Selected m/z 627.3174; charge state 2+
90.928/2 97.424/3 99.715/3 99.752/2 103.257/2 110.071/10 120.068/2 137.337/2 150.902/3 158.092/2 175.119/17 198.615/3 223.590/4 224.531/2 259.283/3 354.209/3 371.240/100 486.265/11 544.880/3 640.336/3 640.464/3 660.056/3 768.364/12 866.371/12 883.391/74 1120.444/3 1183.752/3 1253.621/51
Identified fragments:
  175.12 y1
  371.24 y3
  486.27 y4
  768.36 b6
  883.39 b7
  158.09 y1-NH3
  354.21 y3-NH3
  866.37 b7-NH3
  1253.62 precursor
Putative peptide: RFSVYDDPVR - very likely, 90%
Modified residues: none; Molecular formula: C56H84N16O17; Theoretical neutral mass: 1252.6200 Da; Share of listed intensity explained: 83%; Cleavages seen: 3 of 9; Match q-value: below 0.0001; Source protein: UDP-N-acetyl-D-mannosamine dehydrogenase (NVIE_027330, A0A060HPE7); Precursor neutral mass: 1252.620 Da

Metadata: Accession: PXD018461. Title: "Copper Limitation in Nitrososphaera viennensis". This one is from Nitrososphaera viennensis EN76. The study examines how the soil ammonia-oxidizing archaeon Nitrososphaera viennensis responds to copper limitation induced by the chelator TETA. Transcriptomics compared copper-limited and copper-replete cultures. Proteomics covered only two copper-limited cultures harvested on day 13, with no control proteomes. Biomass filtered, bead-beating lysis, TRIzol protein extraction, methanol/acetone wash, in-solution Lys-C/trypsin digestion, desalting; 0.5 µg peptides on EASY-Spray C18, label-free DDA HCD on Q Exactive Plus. Sample conditions: strain: EN76; material: cells; treatment: copper limitation (TETA chelator); time: 13 days; extract: TRIzol protein extract. The proteins were cleaved with trypsin. What were the spectra measured on? Q Exactive Plus. The software merged each recognised isotope cluster into one peak at charge 1.